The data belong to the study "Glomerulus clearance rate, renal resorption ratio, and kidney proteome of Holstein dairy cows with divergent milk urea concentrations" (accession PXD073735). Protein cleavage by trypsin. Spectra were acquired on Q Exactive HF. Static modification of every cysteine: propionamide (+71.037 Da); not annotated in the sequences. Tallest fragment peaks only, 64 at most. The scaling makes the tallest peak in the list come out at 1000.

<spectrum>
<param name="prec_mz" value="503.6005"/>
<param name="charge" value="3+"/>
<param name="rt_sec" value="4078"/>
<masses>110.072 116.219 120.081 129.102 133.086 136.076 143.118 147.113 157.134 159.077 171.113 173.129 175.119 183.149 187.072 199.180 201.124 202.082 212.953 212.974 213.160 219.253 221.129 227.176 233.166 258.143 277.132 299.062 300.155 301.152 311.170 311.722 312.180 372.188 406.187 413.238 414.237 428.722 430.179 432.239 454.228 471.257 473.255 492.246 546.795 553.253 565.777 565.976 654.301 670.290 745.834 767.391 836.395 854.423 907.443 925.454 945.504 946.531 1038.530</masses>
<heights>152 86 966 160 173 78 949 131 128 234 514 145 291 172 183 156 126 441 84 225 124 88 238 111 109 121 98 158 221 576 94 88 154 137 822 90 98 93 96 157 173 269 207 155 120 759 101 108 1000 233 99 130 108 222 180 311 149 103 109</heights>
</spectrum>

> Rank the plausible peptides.
  AVSNVIASLTFGCR - 99%

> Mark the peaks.
y(1)+ = 175.119 | y(3)+ = 406.187 | y(4)+ = 553.253 | y(4)++ = 277.132 | y(5)+ = 654.301 | y(6)+ = 767.391 | y(7)+ = 854.423 | y(8)+ = 925.454 | y(9)+ = 1038.530 | b(2)+ = 171.113 | b(3)+ = 258.143 | b(4)+ = 372.188 | b(5)+ = 471.257 | y(8)-H2O+ = 907.443 | b(5)-NH3+ = 454.228 | a(2)+ = 143.118 | int. AS = 159.077 | int. SL-CO = 173.129 | int. SL = 201.124 | int. SN = 202.082 | int. VI = 213.160 | int. VSN = 301.152 | int. SNVI = 414.237 | imm. F = 120.081

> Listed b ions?
b2, b3, b4 and b5.